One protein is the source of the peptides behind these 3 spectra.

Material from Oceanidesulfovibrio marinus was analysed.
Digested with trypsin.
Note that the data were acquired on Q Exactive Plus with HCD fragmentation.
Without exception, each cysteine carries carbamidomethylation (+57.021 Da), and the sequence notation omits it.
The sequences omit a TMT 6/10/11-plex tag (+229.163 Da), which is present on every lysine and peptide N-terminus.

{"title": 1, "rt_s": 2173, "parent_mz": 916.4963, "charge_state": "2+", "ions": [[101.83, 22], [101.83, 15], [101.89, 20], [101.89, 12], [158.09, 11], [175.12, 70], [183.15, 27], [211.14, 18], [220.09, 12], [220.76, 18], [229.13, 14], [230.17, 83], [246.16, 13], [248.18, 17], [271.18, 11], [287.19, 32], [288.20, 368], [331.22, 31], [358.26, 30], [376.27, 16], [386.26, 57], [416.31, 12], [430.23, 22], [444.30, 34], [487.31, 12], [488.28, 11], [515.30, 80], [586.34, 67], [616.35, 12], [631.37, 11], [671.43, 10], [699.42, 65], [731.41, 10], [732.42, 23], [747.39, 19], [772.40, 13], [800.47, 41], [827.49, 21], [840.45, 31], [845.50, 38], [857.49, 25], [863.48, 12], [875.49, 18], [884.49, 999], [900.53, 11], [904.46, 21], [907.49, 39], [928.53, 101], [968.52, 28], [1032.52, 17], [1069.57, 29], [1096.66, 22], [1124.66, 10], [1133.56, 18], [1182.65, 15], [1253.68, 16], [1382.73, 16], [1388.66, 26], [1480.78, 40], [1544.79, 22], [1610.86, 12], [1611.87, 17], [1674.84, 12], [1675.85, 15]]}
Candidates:
1. GVEALTGAPVM[Oxidation]ASDLR	99%
What each peak is: {"y1-17": 158.09, "y1": 175.12, "cleaved tag": 230.17, "y2-17": 271.18, "b1": 287.19, "y2": 288.20, "a2": 358.26, "b2": 386.26, "a3": 487.31, "b3": 515.30, "b4": 586.34, "a5": 671.43, "b5": 699.42, "b6": 800.47, "y8-64": 840.45, "b7": 857.49, "precursor-64^2": 884.49, "a8": 900.53, "y8": 904.46, "precursor-18^2": 907.49, "b8": 928.53, "y10-64": 968.52, "y10": 1032.52, "y11-64": 1069.57, "a10": 1096.66, "b10": 1124.66, "y11": 1133.56, "y12-64": 1182.65, "b11-18": 1253.68, "y14-64": 1382.73, "b14-64": 1480.78, "b14": 1544.79}

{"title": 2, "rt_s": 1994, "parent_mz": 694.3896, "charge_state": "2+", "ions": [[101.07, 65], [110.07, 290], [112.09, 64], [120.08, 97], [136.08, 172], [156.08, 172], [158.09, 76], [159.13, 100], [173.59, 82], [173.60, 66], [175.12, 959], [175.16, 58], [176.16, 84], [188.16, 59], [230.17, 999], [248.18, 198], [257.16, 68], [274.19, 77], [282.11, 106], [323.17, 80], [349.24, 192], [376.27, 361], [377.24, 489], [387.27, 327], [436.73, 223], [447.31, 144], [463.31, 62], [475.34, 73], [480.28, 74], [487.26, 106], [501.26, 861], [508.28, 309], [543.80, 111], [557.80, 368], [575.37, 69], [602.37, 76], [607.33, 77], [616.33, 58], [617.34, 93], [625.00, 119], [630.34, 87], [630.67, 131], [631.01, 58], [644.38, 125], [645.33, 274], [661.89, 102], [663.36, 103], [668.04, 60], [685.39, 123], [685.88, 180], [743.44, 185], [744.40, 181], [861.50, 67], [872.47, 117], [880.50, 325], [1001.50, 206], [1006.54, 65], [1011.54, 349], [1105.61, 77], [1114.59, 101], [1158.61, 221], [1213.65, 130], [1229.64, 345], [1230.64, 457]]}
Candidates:
1. FMHVQELVR	99%
What each peak is: {"imm. Q": 101.07, "imm. H": 110.07, "imm. R-17": 112.09, "imm. F": 120.08, "y1-17": 158.09, "y1": 175.12, "cleaved tag": 230.17, "y2-17": 257.16, "y2": 274.19, "a1": 349.24, "b1": 377.24, "y3": 387.27, "b5^2": 436.73, "a2": 480.28, "b6^2": 501.26, "b2": 508.28, "b7^2": 557.80, "b8^2": 607.33, "a3": 617.34, "y5": 644.38, "b3": 645.33, "precursor-18^2": 685.39, "precursor-17^2": 685.88, "y6": 743.44, "b4": 744.40, "b5": 872.47, "y7": 880.50, "b6": 1001.50, "y8": 1011.54, "b7": 1114.59, "b8": 1213.65}

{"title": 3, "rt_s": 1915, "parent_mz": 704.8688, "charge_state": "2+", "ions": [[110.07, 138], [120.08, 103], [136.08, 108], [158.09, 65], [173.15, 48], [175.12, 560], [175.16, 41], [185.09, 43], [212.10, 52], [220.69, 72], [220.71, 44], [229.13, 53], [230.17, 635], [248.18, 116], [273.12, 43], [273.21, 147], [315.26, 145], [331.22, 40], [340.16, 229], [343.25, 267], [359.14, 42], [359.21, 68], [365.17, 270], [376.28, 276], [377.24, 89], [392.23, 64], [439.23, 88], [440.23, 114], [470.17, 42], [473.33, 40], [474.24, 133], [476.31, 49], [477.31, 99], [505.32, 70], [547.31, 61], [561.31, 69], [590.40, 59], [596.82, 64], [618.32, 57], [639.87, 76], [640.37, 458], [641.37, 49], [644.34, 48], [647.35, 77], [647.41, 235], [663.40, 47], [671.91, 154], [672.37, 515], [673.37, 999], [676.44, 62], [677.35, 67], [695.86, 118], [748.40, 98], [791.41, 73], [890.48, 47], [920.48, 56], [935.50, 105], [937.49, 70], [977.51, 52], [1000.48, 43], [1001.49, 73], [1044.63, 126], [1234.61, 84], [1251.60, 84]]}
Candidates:
1. EDGLFVSAADR	99%
What each peak is: {"imm. F": 120.08, "y1-17": 158.09, "y1": 175.12, "cleaved tag": 230.17, "y2-17": 273.12, "a1": 331.22, "b1": 359.21, "b2": 474.24, "y6": 618.32, "b4": 644.34, "precursor-18^2": 695.86, "b5": 791.41, "b6": 890.48, "y9": 935.50, "b7": 977.51, "b10": 1234.61}

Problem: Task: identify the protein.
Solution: UDP-N-acetylglucosamine 1-carboxyvinyltransferase (murA, A0ABX6NIE7).

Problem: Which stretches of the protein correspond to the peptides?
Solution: EDGLFVSAADR (280-290), FMHVQELVR (334-342), GVEALTGAPVMASDLR (358-373).

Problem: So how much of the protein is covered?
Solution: They account for 36 of the protein's 420 residues (9%).